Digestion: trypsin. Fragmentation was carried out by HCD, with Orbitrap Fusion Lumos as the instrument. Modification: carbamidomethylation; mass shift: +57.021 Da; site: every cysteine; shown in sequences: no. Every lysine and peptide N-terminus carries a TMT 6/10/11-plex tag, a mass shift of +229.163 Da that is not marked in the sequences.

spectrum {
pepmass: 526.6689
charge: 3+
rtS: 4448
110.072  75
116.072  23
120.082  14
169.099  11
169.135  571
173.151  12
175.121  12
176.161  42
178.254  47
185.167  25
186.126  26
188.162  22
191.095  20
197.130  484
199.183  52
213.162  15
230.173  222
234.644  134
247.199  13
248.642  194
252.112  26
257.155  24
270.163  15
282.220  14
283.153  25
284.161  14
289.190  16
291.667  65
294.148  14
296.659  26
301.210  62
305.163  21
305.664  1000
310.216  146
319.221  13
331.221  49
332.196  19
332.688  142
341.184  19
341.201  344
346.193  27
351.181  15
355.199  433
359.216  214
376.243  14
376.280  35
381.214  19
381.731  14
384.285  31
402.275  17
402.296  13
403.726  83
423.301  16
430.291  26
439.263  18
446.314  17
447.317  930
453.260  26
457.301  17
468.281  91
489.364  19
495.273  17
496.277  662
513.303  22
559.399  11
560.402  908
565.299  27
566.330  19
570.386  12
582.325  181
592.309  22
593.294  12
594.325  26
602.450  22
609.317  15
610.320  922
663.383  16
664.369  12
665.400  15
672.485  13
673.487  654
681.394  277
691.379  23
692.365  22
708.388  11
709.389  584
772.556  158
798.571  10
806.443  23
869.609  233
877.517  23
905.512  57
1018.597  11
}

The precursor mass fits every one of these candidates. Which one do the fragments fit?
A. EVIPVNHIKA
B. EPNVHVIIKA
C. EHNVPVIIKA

C
b and y ion matches: 5 for A, 11 for B and 17 for C.

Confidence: 0.99
Peak identities:
- y(2), 447.317
- y(3), 560.402
- y(4), 673.487
- y(5), 772.556
- y(6), 869.609
- b(1), 359.216
- b(2), 496.277
- b(2)²⁺, 248.642
- b(3), 610.320
- b(3)²⁺, 305.664
- b(4), 709.389
- b(4)²⁺, 355.199
- b(5), 806.443
- b(5)²⁺, 403.726
- b(6), 905.512
- b(6)²⁺, 453.260
- b(7), 1018.597
- y(2)-NH3, 430.291
- b(3)-H2O, 592.309
- b(3)-NH3, 593.294
- b(3)-H2O²⁺, 296.659
- b(4)-H2O, 691.379
- b(4)-NH3, 692.365
- b(4)-H2O²⁺, 346.193
- a(1), 331.221
- a(2), 468.281
- a(3), 582.325
- a(4), 681.394
- a(6), 877.517
- internal VP-CO, 169.135
- internal VI-CO, 185.167
- internal VP, 197.130
- internal VI, 213.162
- internal HN, 252.112
- internal PVI, 310.216
- internal HNV, 351.181
- internal PVII, 423.301
- imm(H), 110.072
- whole tag, 230.173